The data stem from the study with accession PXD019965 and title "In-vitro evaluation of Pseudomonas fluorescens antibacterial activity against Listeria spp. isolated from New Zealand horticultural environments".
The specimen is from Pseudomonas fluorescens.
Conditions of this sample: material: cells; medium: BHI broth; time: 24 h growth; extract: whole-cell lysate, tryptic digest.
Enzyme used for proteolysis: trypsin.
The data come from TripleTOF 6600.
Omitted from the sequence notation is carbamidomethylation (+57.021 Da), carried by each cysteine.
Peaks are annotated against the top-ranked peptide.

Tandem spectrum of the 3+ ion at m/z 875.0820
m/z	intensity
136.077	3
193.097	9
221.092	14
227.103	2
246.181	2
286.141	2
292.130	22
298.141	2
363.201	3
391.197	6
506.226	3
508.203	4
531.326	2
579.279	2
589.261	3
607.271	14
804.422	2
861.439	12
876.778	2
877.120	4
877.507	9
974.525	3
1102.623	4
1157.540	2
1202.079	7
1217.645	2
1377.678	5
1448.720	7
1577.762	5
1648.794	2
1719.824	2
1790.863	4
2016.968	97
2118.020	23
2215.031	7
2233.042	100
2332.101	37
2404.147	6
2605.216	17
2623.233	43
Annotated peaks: 246.181 y2 +VK | 531.326 y4 +WV | 804.422 y7 +GSE | 861.439 y8 +G | 974.525 y9 +I | 1102.623 y10 +K | 1217.645 y11 +D | 1377.678 y12 +C | 1448.720 y13 +A | 1577.762 y14 +E | 1648.794 y15 +A | 1719.824 y16 +A | 1790.863 y17 +A | 2016.968 y19 +PE | 2118.020 y20 +T | 2233.042 y21 +D | 2332.101 y22 +V | 1202.079 y23^2 +A | 221.092 b2 +GY | 292.130 b3 +A | 391.197 b4 +V | 506.226 b5 +D | 607.271 b6 +T | 2215.031 y21-H2O | 1157.540 y22-H2O^2 | 589.261 b6-H2O | 193.097 a2 | 363.201 a4 | 579.279 a6 | 2623.233 parent | 227.103 internal PE | 286.141 internal AVD | 298.141 internal PEA | 136.077 imm(Y)
What it could be:
* GYAVDTPEAAAEACDKIGGSEWVVK (confidence 0.99)
Monoisotopic mass: 2622.2272 Da
Explained intensity: 91%
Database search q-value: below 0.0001
Taxon: Pseudomonas fluorescens
Order not fixed by the main ion series: G1-Y2, P7-E8, G19-E21, W22-V23, V24-K25